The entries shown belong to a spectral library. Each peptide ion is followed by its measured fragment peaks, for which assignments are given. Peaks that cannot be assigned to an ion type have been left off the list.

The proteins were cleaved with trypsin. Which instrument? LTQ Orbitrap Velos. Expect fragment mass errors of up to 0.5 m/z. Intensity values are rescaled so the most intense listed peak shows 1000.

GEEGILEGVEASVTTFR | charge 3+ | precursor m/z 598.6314
(322.2 108) <y2>
(423.3 229) <y3>
(424.3 59) <y3 isotope>
(468.3 65) <b5-H2O>
(486.3 308) <b5>
(487.2 98) <b5 isotope>
(524.3 1000) <y4>
(525.4 259) <y4 isotope>
(534.0 137) <y10++ or b11-H2O++>
(577.5 135) <b12-H2O++>
(581.4 218) <b6-H2O>
(582.4 61) <b6-H2O isotope>
(589.5 130) <y11-H2O++>
(606.4 41) <y5-NH3>
(623.4 174) <y5>
(624.5 57) <y5 isotope>
(626.7 355) <b13-H2O++>
(635.7 106) <b13++>
(646.0 173) <y12-H2O++>
(655.1 491) <y12++>
(677.6 101) <b14-H2O++>
(686.5 245) <b14++>
(710.4 184) <y6>
(728.5 214) <b7>
(729.5 58) <b7 isotope>
(781.5 75) <y7>
(785.5 64) <b8>
(795.6 92) <y15-H2O++>
(804.7 116) <y15++>
(884.5 50) <b9>
(910.5 49) <y8>
(1013.6 46) <b10>
(1153.6 97) <b12-H2O>
(1154.6 55) <b12-H2O isotope>
ID confidence: 99%

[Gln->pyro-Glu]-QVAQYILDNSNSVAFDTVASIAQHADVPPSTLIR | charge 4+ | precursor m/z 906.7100
(392.5 522) <y7++>
(410.3 189) <b4>
(573.3 487) <b5>
(574.4 148) <b5 isotope>
(686.4 745) <b6>
(687.4 253) <b6 isotope>
(783.6 1000) <y7>
(784.6 492) <y7 isotope>
(799.5 264) <b7>
(838.7 498) <y16++>
(882.6 211) <y8>
(938.6 158) <y18++>
(980.4 461) <y28+++>
(1028.7 113) <b9>
(1051.6 134) <y10-NH3>
(1069.8 244) <y20++>
(1105.4 243) <y21++>
(1154.7 160) <y22++>
(1421.5 229) <b27++>
ID confidence: 99%